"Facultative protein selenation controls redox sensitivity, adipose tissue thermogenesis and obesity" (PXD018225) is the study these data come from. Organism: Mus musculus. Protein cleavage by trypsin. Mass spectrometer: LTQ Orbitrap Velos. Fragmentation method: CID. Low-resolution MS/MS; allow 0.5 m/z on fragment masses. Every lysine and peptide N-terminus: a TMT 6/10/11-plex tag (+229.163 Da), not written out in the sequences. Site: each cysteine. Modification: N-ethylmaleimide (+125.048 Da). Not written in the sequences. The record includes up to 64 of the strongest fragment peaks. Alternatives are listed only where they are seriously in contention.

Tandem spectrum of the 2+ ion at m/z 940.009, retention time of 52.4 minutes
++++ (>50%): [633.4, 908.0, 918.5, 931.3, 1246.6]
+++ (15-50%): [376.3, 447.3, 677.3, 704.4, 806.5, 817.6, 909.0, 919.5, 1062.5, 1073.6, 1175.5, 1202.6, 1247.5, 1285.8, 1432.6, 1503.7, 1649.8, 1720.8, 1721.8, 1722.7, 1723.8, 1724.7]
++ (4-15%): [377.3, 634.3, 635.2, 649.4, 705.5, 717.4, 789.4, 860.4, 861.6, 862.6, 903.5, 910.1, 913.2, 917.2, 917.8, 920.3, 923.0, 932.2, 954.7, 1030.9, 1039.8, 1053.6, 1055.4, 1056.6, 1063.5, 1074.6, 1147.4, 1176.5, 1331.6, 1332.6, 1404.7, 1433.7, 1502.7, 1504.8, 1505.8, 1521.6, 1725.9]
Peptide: FGNEEQQLAWAK
Confidence in the match: secure, 99%
Chemical formula: C80[13C]8H133N19[15N]2O24; Protein: Epidermal growth factor receptor substrate 15-like 1 (Eps15l1, Q60902); Protein's organism: Mus musculus; Measured neutral mass: 1878.003 Da; Order not fixed by the main ion series: G2-N3
Peaks accounted for:
b9 1246.6
p-18(2+) 931.3
y3 633.4
y4 704.4
b8 1175.5
b7 1062.5
b5 806.5
b11 1503.7
b10 1432.6
y2 447.3
y1 376.3
y7 1073.6
y8 1202.6
y5 817.6
b4 677.3
b9 isotope 1247.5
b11 isotope 1504.8
b10 isotope 1433.7
b5-17 789.4
y11 1502.7
a10 1404.7
y4 isotope 705.5
y9 1331.6
y7 isotope 1074.6
b7 isotope 1063.5
a4 649.4
y3 isotope 634.3
b8 isotope 1176.5